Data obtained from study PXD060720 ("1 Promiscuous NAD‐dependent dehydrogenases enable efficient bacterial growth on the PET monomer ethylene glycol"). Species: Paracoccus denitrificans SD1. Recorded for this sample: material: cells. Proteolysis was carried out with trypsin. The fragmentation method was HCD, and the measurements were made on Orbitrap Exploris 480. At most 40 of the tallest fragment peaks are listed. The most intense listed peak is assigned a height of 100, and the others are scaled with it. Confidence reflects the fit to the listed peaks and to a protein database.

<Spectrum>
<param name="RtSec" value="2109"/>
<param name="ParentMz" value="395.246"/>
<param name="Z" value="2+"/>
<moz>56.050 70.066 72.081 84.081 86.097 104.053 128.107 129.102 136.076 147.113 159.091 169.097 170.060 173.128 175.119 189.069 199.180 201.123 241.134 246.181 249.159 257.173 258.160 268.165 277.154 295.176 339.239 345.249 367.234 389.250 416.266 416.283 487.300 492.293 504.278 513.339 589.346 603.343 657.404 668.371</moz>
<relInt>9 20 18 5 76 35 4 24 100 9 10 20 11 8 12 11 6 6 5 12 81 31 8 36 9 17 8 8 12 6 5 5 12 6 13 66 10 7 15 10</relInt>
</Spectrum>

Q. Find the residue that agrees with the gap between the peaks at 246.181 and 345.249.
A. The difference is 99.068, which corresponds to valine (V), residue mass 99.068.

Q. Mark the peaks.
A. 147.113 -> y1+, 246.181 -> y2+, 345.249 -> y3+, 416.283 -> y4+, 513.339 -> y5+, 257.173 -> y5++, 277.154 -> b2+, 129.102 -> y1-H2O+, 249.159 -> a2+, 169.097 -> internal PA, 268.165 -> internal PAV, 367.234 -> internal PAVV, 70.066 -> imm. P, 72.081 -> imm. V, 84.081 -> imm. K-NH3, 86.097 -> imm. L/I, 136.076 -> imm. Y

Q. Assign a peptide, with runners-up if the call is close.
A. YLPAVVK
Match confidence: secure

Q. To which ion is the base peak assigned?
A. m/z 136.076 is imm. Y: the immonium ion of tyrosine.

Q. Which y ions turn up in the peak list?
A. y1, y2, y3, y4 and y5.

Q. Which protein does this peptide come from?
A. Glutathione synthetase (gshB, A1B932), residues 200 to 206.

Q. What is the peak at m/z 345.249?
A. Identity of m/z 345.249: y3+ - the last 3 residues (VVK), charge 1+.